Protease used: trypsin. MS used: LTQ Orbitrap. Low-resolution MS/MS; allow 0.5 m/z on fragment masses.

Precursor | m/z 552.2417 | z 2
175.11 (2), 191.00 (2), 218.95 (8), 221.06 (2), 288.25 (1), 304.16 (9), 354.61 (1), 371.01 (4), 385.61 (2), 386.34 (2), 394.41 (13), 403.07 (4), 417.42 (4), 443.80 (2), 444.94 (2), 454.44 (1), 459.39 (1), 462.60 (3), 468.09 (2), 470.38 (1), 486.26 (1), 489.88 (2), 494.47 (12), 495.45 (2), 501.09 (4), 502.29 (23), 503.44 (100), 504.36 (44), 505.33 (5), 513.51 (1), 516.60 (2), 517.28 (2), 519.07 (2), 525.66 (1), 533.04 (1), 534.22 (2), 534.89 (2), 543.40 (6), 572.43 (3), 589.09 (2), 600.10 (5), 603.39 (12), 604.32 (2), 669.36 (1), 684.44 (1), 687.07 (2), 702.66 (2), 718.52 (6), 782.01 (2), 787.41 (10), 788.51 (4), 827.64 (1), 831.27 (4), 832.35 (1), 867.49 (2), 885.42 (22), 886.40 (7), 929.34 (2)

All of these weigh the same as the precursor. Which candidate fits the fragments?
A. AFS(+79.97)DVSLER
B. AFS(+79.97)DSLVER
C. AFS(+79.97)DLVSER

Answer: A
Matched b and y fragment ions: 14 for A, 11 for B and 11 for C.

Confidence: confident
Peaks accounted for: 503.44 [parent-98^2], 502.29 [b5-98], 885.42 [y7], 394.41 [y7-98^2], 603.39 [y5], 787.41 [y7-98], 304.16 [y2], 218.95 [b2], 886.40 [y7+i], 718.52 [y6], 543.40 [parent-18^2], 600.10 [b5], 417.42 [y3], 501.09 [b4], 788.51 [y7-98+i], 403.07 [b4-98], 831.27 [b8-98], 867.49 [y7-18], 604.32 [y5+i], 191.00 [a2], 589.09 [b6-98], 288.25 [b3-98], 832.35 [b8-98+i]